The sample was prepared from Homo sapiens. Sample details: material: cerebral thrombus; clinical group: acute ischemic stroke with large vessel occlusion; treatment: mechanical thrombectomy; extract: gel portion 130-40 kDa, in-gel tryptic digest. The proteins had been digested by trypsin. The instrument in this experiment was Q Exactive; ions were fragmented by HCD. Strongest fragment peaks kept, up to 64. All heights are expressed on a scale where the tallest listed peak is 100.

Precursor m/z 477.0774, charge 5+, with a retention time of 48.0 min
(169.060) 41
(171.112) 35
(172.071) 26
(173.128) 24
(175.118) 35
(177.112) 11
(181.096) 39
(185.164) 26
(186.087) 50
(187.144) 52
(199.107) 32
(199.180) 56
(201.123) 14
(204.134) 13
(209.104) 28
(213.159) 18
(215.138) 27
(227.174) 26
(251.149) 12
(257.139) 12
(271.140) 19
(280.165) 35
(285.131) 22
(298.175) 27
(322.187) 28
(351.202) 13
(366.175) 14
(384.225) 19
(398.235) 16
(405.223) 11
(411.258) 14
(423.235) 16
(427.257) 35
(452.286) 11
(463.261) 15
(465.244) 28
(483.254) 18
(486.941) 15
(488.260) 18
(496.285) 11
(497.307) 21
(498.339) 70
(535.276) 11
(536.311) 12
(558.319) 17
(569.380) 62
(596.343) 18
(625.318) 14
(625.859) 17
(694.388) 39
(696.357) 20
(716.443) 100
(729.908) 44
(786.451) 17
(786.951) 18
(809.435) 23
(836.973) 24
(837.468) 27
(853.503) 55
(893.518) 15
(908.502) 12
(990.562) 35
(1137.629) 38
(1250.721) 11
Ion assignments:
ion	m/z
y1+	175.118
y4+	498.339
y5+	569.380
y6+	716.443
y7+	853.503
y7++	427.257
y8+	990.562
y9+	1137.629
y10+	1250.721
y10++	625.859
y11++	694.388
y11+++	463.261
y12++	729.908
y12+++	486.941
y13++	786.451
y14++	836.973
y14+++	558.319
y15++	893.518
b2+	186.087
b5+	483.254
b6+	596.343
b2-NH3+	169.060
b4-H2O+	366.175
b5-H2O+	465.244
int. PT-CO	171.112
int. TV-CO	173.128
int. PT-H2O	181.096
int. VL-CO	185.164
int. LT-CO	187.144
int. PT	199.107
int. LL-CO	199.180
int. TV	201.123
int. AH	209.104
int. VL	213.159
int. LT	215.138
int. LL	227.174
int. HI	251.149
int. PTV-H2O	280.165
int. PTV	298.175
int. LAH	322.187
int. PTVL	411.258
int. TLAH	423.235
int. HIFH	535.276
y13++ M+1	786.951
y14++ M+1	837.468
ID: GQPTVLLTLAHIFHHFAPLLR
Confidence in the match: 0.99
Formula: C114H177N31O25 | Monoisotopic mass: 2380.3532 Da | Precursor mass error: -1.1 ppm | Bonds covered: 15 of 20 | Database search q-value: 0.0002 | Protein match: E3 ubiquitin-protein ligase RNF123 (RNF123, Q5XPI4) | Species: Homo sapiens